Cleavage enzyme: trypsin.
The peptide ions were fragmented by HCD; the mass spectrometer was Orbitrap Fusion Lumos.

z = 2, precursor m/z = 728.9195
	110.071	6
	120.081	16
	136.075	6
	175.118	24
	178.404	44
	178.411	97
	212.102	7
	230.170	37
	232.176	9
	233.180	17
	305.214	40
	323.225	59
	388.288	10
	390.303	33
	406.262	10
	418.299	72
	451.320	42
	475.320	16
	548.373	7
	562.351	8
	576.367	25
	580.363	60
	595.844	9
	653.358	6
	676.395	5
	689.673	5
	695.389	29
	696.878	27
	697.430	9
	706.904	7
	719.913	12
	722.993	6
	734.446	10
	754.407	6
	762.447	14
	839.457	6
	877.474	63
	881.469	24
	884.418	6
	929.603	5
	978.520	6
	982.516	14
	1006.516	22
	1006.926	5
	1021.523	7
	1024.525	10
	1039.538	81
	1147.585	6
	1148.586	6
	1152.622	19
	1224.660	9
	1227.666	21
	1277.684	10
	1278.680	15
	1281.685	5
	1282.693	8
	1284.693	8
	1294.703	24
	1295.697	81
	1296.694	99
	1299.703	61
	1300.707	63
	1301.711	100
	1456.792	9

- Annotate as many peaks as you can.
  451.32	y1
580.36	y2
695.39	y3
881.47	y4
982.52	y5
1039.54	y6
418.30	b1
475.32	b2
576.37	b3
762.45	b4
877.47	b5
1006.52	b6
562.35	y2-H2O
1021.52	y6-H2O
390.30	a1
548.37	a3
978.52	a6
719.91	precursor-H2O++
305.21	whole tag

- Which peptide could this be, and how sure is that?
  (tmtpro)-LGTWDEK(tmtpro)
Match probability: 90%
Lower-ranked matches: (tmtpro)-IGTWDEK(tmtpro) 5%
I/L variants: identical fragment masses.